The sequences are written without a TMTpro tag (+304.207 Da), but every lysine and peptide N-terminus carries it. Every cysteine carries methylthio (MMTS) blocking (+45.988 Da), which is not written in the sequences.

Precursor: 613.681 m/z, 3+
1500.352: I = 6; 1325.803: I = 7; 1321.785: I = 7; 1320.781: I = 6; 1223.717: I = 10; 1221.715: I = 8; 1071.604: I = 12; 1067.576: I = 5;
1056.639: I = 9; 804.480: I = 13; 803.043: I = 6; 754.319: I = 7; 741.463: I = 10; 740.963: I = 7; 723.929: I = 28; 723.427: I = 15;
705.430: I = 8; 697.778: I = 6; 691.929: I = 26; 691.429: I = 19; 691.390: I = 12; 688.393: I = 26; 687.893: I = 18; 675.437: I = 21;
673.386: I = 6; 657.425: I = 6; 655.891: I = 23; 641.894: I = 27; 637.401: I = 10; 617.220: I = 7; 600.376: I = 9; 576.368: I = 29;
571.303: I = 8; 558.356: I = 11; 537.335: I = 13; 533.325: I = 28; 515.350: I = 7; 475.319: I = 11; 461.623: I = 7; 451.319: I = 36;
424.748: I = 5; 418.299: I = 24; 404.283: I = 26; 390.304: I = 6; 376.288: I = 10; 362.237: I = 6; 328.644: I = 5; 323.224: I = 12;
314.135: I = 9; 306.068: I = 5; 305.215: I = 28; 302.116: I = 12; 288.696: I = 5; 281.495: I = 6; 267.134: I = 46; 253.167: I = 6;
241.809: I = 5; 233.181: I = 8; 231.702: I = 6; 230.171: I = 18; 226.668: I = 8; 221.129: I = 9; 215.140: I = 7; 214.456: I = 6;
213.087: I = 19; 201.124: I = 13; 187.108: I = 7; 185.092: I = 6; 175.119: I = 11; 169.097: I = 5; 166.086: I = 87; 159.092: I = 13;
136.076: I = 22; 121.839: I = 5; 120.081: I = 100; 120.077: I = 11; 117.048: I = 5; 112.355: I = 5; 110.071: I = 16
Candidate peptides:
1. VETGILRPGM(+15.99)VVTF (98%)
Molecular formula: C77[13C]7H140N18[15N]2O23S
Calculated mass: 1838.0296 Da
Bond coverage: 8 of 13
Protein match: Elongation factor 1-alpha 2 (EEF1A2, Q05639)
Peptide ends: one end was not made by the enzyme
Stretches of unproven order: T3-G4, L6-R7, P8-M10
What each peak is:
120.081: imm(F)
166.086: y1
267.134: y2
302.116: internal PGM(+15.99)
305.215: intact tag
376.288: a1
404.283: b1
533.325: b2
537.335: b7^2+
673.386: b4-H2O
687.893: b10^2+
688.393: b10^2+ iso1
691.390: b4
804.480: b5
1056.639: b7-NH3

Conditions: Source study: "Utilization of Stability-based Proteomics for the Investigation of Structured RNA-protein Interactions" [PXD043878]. Sample source (organism): Homo sapiens. Recorded for this sample: strain: LNCaP; material: nuclear lysate. The digestion used trypsin. Recorded with HCD fragmentation (instrument: Orbitrap Exploris 480).